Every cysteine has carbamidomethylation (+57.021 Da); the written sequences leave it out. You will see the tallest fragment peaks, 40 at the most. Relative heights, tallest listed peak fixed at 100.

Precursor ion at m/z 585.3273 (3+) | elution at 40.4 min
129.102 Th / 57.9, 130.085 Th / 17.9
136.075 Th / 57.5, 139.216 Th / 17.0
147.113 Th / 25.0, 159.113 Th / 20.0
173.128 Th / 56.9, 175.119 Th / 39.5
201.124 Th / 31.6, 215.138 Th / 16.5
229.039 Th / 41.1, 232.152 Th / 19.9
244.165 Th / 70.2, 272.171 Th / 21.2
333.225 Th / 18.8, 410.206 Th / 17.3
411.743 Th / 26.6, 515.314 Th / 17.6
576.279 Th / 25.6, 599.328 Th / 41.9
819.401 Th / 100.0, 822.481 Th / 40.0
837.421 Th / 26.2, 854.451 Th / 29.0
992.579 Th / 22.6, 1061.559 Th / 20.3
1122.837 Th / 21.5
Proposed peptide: KRPTPLEIGYSSHLR
Confidence: probable, 90%
Modifications: none | Formula: C78H128N24O22 | Theoretical neutral mass: 1752.9635 Da | Intensity explained: 38% | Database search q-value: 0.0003 | Protein match: Protein piccolo (PCLO, Q9Y6V0) | Species: Homo sapiens | Observed mass: 1752.960 Da | Order not shown by the fragments: K1-E7, S11-L14
Peak labels: immonium Y = 136.08, y1 = 175.12, y7^2+ = 410.21, b7^2+ = 411.74, y5 = 599.33, y7 = 819.40, b7 = 822.48, b9 = 992.58

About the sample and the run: The sample comes from Homo sapiens. Recorded for this sample: material: frontal cortex; clinical group: Alzheimer's disease. Digestion of the proteins employed trypsin. Instrument and fragmentation method: Orbitrap Eclipse, HCD.